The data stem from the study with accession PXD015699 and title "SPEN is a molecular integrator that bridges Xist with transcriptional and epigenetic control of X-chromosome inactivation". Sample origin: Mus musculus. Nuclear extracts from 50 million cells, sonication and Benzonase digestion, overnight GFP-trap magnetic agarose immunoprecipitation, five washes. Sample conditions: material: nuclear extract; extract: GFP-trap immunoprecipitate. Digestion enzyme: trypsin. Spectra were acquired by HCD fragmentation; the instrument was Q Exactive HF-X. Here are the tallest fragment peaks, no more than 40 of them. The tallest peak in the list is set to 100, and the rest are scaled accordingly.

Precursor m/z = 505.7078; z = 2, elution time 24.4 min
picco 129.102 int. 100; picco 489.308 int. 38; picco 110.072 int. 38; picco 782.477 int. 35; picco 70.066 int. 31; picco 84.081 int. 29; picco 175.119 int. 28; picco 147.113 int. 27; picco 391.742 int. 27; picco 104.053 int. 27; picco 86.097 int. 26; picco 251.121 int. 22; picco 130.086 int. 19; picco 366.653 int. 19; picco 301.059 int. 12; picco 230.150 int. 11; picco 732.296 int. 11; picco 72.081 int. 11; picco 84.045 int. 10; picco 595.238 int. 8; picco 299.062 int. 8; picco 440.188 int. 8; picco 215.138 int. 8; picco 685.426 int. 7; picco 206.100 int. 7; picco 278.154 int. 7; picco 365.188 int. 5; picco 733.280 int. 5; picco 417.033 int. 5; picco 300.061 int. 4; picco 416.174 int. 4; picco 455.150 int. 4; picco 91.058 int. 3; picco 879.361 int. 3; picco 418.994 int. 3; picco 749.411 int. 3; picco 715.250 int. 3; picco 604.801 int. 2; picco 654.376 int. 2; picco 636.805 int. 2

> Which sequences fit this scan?
1. MFHDDSMK: 0.99

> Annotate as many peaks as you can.
y1 (147.113), y2 (278.154), y3 (365.188), y5 (595.238), y6 (732.296), y6^2 (366.653), y7 (879.361), y7^2 (440.188), b3 (416.174), y1-H2O (129.102), y1-NH3 (130.086), b6-H2O (715.250), a2 (251.121), int HDDS (455.150), imm(K-NH3) (84.081), imm(M) (104.053), imm(H) (110.072)